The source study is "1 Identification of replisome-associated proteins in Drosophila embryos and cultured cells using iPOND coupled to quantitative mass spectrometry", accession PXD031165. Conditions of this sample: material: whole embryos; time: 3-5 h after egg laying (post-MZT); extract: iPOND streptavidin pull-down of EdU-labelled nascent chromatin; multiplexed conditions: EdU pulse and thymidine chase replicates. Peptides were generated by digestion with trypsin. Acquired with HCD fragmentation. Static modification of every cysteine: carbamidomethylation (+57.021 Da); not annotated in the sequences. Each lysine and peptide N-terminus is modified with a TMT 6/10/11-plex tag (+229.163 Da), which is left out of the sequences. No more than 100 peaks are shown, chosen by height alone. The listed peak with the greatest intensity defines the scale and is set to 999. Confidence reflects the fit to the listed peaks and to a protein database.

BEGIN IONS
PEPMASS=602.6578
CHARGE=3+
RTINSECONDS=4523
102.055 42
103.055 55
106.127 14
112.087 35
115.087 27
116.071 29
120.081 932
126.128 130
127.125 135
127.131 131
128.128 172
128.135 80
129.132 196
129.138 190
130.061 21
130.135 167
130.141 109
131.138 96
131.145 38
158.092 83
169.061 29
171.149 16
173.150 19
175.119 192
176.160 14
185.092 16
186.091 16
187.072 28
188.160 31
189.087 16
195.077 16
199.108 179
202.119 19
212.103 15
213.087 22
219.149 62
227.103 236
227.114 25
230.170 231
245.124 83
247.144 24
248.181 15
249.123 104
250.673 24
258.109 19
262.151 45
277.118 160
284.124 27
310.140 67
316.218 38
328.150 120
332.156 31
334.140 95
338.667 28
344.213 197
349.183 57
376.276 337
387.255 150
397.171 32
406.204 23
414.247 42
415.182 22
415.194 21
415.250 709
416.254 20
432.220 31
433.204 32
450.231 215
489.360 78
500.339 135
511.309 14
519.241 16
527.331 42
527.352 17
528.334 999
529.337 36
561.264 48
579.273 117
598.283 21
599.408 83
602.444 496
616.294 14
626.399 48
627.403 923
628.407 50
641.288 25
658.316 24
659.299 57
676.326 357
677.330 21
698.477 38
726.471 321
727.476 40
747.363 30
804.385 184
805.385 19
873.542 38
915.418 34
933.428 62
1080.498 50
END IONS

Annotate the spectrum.
- y1 +R, 175.119
- y2 +S, 262.151
- y3 +S, 349.183
- y4 +T, 450.231
- y5 +E, 579.273
- y6 +P, 676.326
- y6^2+, 338.667
- y7 +A, 747.363
- y8 +G, 804.385
- y9 +E, 933.428
- y10 +F, 1080.498
- b1 +N, 344.213
- b2 +A, 415.250
- b3 +I, 528.334
- b4 +V, 627.403
- b5 +V, 726.471
- b6 +F, 873.542
- y1-NH3, 158.092
- y2-NH3, 245.124
- y3-NH3, 332.156
- y4-H2O, 432.220
- y4-NH3, 433.204
- y5-H2O, 561.264
- y6-H2O, 658.316
- y6-NH3, 659.299
- y9-H2O, 915.418
- b3-NH3, 511.309
- a1, 316.218
- a2, 387.255
- a3, 500.339
- a4, 599.408
- a5, 698.477
- internal EG-H2O, 169.061
- internal EG, 187.072
- internal TS, 189.087
- internal PE-CO, 199.108
- internal VF-CO, 219.149
- internal PE, 227.103
- internal VF, 247.144
- internal FE-CO, 249.123
- internal EGA, 258.109
- internal FE, 277.118
- internal PET-H2O, 310.140
- internal PET, 328.150
- internal FEG, 334.140
- internal PETS, 415.182
- Imm-E, 102.055
- Imm-R-NH3, 112.087
- Imm-F, 120.081
- cleaved tag, 230.170
- reporter ion, 126.128
- reporter ion, 127.125
- reporter ion, 127.131
- reporter ion, 128.128
- reporter ion, 128.135
- reporter ion, 129.132
- reporter ion, 129.138
- reporter ion, 130.135
- reporter ion, 130.141
- reporter ion, 131.138
- reporter ion, 131.145
- b2 isotope, 416.254
- b3 isotope, 529.337
- b4 isotope, 628.407
- y6 isotope, 677.330
- b5 isotope, 727.476
- y8 isotope, 805.385

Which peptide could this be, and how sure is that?
NAIVVFEGAPETSSR (confidence 0.99)

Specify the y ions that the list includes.
y1, y2, y3, y4, y5, y6, y7, y8, y9 and y10.

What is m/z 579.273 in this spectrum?
The ion y5 gives the peak at m/z 579.273; it corresponds to the last 5 residues (ETSSR), charge 1+.